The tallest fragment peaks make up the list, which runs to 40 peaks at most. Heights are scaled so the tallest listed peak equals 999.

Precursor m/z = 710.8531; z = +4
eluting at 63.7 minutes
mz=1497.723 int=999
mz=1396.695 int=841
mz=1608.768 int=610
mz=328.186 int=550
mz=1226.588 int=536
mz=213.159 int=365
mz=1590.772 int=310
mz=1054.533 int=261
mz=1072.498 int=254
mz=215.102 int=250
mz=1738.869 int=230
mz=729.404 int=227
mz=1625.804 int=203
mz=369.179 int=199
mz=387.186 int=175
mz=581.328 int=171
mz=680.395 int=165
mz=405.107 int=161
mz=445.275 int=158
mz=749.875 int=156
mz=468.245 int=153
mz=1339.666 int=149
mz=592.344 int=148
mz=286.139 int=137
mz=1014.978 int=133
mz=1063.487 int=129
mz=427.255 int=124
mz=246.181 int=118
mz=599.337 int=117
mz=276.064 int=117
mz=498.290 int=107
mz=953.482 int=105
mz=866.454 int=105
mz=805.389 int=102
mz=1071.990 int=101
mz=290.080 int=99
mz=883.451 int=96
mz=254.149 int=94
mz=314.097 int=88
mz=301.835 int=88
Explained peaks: {"246.18": "y_2", "445.28": "y_4", "592.34": "y_5", "729.40": "y_6", "866.45": "y_7", "953.48": "y_8", "1054.53": "y_9", "1226.59": "y_11", "1339.67": "y_12", "1396.70": "y_13", "1497.72": "y_14", "1625.80": "y_15", "1738.87": "y_16", "1071.99": "y_19²⁺", "805.39": "y_22³⁺", "213.16": "b_2", "328.19": "b_3", "427.26": "b_4", "498.29": "b_5", "599.34": "b_6", "468.25": "y_8-H2O²⁺", "1608.77": "y_15-NH3", "1063.49": "y_19-NH3²⁺", "581.33": "b_6-H2O", "680.40": "b_7-H2O", "215.10": "internal VD", "276.06": "internal DC(cam)", "286.14": "internal DVA", "290.08": "internal C(cam)E", "387.19": "internal DVAT", "405.11": "internal DC(cam)E", "1072.50": "y_19²⁺ iso1"}
Leading candidate: IVDVATVDC(cam)ELQTGLGDTSHHFAQVK
Conf.: confident
Calculated mass: 2839.3811 Da
Precursor error: +0.8 ppm
Matched intensity: 87%
From protein: Uncharacterized protein (SMACR_09361, A0A8S8ZBH2)
Organism: Sordaria macrospora
Neutral mass: 2839.383 Da
Peptide ends: one end was not made by the enzyme
Residues the ladder does not order: I1-V2, D8-E10, G16-D17, A23-Q24, V25-K26

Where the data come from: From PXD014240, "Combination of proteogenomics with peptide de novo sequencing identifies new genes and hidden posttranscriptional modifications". The sample was sourced from Sordaria macrospora. Cleaved with trypsin.